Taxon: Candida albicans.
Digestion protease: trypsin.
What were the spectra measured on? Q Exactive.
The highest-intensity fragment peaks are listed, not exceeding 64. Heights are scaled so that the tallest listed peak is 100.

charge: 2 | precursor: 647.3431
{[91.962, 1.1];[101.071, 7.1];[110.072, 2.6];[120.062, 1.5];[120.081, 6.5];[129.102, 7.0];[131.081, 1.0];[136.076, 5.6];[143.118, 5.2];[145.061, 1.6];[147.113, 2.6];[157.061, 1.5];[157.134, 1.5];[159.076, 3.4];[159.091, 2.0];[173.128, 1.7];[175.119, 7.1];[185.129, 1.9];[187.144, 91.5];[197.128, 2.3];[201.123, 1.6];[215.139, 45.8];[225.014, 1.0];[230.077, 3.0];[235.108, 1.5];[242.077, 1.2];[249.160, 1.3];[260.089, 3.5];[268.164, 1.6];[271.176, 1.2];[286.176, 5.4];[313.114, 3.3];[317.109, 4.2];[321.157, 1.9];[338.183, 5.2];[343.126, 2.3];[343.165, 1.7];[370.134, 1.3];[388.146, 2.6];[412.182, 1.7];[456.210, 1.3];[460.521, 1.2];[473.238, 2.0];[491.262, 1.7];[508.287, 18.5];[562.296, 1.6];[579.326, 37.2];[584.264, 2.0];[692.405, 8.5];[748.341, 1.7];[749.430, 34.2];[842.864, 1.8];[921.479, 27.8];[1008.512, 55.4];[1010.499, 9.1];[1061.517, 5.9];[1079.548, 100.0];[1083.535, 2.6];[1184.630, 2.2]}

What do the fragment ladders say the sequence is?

Taking the precursor at m/z 647.3431 with its charge of 2+, we get a neutral mass of 1292.672 Da.

Starting from water plus a proton (19.018), the y series reads from the C-terminus:
y1 175.119: +156.101 = R
y2 338.183: +163.064 = Y
y4 508.287: +170.104 = possibly A + V, or G + L/I
y5 579.326: +71.039 = A
y6 692.405: +113.079 = L/I
y7 749.430: +57.025 = G
y8 921.479: +172.049 = D(+57.02)
y9 1008.512: +87.033 = S
y10 1079.548: +71.036 = A
Last y ion to MH+: 214.13 = possibly L/I + T

From the N-terminus, the b series, with one proton (1.007) as its origin:
b2 215.139: +214.132 = possibly L/I + T
b3 286.176: +71.037 = A

What the steps support is [214.132 Da]ASD[Carbamidomethyl]GLA[170.104 Da]YR; they leave the rest open. L is written for L/I.

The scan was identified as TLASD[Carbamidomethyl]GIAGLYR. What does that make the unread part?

Gap 214.132 -> TL (214.132)
Gap 170.104 -> GL (170.106)
Peptide mass: 1292.672 Da (calculated).

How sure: 0.90
Assigned peaks: y1 (175.119) | y2 (338.183) | y4 (508.287) | y5 (579.326) | y6 (692.405) | y7 (749.430) | y8 (921.479) | y9 (1008.512) | y10 (1079.548) | b2 (215.139) | b3 (286.176) | y2-NH3 (321.157) | y4-NH3 (491.262) | y5-NH3 (562.296) | b2-H2O (197.128) | b3-H2O (268.164) | b6-H2O (584.264) | a2 (187.144) | int AS-CO (131.081) | int LA-CO (157.134) | int AS (159.076) | int LA (185.129) | int D[Carbamidomethyl]G (230.077) | int SD[Carbamidomethyl]-H2O (242.077) | int SD[Carbamidomethyl] (260.089) | int SD[Carbamidomethyl]G (317.109) | int ASD[Carbamidomethyl]G (388.146) | Imm-Y (136.076)